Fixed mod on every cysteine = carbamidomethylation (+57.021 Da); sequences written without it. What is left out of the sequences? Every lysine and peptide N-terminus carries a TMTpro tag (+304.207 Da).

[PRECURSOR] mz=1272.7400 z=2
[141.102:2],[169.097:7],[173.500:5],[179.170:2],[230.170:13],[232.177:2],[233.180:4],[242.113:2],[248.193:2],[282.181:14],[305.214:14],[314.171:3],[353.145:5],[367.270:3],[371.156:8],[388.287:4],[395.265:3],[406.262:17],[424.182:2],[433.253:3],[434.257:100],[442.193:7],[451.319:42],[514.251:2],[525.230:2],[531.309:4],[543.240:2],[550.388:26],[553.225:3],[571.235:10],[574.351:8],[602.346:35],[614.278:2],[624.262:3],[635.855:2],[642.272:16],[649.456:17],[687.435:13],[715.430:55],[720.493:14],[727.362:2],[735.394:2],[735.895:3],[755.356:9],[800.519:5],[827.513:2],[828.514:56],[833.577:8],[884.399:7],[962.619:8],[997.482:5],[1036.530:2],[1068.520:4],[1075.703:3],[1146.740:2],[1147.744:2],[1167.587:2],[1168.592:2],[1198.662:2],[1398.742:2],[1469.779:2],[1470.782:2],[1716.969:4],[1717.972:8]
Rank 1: EPALLPGSEAEAIELAVVK [99%]
Theoretical neutral mass: 2543.4708 Da
Share of listed intensity explained: 81%
Observed mass: 2543.465 Da
Residues the ladder does not order: P6-E9, A10-E11
Annotated peaks: y1 (451.319) | y2 (550.388) | y3 (649.456) | y4 (720.493) | y5 (833.577) | y6 (962.619) | y7 (1075.703) | y8 (1146.740) | y14 (1716.969) | b1 (434.257) | b2 (531.309) | b3 (602.346) | b4 (715.430) | b5 (828.514) | b9 (1198.662) | b11 (1398.742) | b12 (1469.779) | a1 (406.262) | a3 (574.351) | a4 (687.435) | a5 (800.519) | internal-PA-28 (141.102) | internal-PA (169.097) | internal-PGS (242.113) | internal-PAL (282.181) | internal-EAI (314.171) | internal-PGSE (371.156) | internal-PALL (395.265) | internal-PGSEA (442.193) | internal-PGSEAE (571.235) | cleaved tag (305.214) | y8+i (1147.744) | b12+i (1470.782) | y14+i (1717.972)

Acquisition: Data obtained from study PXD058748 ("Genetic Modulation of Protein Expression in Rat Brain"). This sample is of Rattus norvegicus origin. Experimental condition: material: whole brain. The proteins underwent trypsin digestion. Mass spectrometer: Orbitrap Fusion. Fragmentation method: HCD.